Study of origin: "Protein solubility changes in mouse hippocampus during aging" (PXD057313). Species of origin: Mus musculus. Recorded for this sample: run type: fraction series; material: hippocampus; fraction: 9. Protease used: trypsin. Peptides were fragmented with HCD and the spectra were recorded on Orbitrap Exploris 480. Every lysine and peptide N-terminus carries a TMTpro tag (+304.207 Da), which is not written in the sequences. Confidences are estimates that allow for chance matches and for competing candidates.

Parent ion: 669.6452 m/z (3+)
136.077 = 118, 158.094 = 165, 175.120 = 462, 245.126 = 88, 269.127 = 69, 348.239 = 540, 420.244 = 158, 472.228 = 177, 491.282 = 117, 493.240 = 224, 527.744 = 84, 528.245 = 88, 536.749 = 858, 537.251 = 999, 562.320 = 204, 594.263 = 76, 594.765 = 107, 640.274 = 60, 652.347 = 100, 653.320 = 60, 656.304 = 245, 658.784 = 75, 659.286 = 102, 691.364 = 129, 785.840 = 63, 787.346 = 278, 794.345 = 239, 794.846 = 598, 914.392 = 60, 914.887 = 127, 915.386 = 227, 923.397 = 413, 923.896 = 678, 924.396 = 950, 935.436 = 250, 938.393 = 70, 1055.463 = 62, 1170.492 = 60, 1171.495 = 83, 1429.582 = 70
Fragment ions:
- y1+ +R, 175.120
- y5+, 493.240
- y6+ +Y, 656.304
- y7+ +M, 787.346
- y8++ +R, 472.228
- y9++ +E, 536.749
- y10++ +D, 594.263
- y11++ +E, 658.784
- y14++ +AAE, 794.345
- b1+ +D, 420.244
- b2+ +A, 491.282
- b3+ +A, 562.320
- b4+ +E, 691.364
- b6+ +ED, 935.436
- y1-NH3+, 158.094
- y2-NH3+, 245.126
- y9-NH3+, 1055.463
- y9-H2O++, 527.744
- y10-NH3+, 1170.492
- imm. Y, 136.077
- y9-H2O++ isotope, 528.245
- y9++ isotope, 537.251
- y10++ isotope, 594.765
- y11++ isotope, 659.286
- y10-NH3+ isotope, 1171.495
Top candidate: DAAEEDERMYGSSSR (near certain, 99%)
Modified residues: only the fixed ones; Formula: C74[13C]7H128N22[15N]2O33S; Calculated monoisotopic mass: 2005.8972 Da; Error: +8.3 ppm; Intensity explained: 57%; Backbone bonds with an ion: 11 of 14; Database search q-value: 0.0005; Source protein: Protein bassoon (Bsn, O88737); Position in protein: 3438-3452; Precursor neutral mass: 2005.914 Da; Residues the ladder does not order: G11-S14